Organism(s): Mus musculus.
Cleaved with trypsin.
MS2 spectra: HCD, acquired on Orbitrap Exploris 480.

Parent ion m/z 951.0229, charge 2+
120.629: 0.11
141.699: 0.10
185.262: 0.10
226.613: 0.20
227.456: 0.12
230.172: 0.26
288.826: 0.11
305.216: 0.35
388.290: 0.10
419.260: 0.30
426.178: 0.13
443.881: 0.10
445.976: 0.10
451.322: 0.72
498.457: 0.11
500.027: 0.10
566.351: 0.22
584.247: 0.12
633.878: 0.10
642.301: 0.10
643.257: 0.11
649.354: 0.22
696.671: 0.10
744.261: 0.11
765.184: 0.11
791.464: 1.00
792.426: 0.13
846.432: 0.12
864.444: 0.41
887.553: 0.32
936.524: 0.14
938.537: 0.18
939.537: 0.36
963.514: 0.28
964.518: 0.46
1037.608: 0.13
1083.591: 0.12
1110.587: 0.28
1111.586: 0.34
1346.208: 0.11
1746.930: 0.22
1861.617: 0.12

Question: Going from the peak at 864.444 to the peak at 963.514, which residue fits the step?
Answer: Subtraction gives 99.070, which matches the residue mass of valine (V) (99.068).

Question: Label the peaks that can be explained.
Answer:
451.322,y1
566.351,y2
791.464,y4
938.537,y5
1037.608,y6
419.260,b1
649.354,b3
864.444,b5
963.514,b6
1110.587,b7
846.432,b5-H2O
305.216,cleaved tag
1111.586,b7 isotope

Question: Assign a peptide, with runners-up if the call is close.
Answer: (+304.21)-NTETNVFPQDK(+304.21)
Estimated confidence: firm

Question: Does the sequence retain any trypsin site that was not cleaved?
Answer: There are none.

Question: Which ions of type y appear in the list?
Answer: y1, y2, y4, y5 and y6.

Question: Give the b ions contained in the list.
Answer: b1, b3, b5, b6 and b7.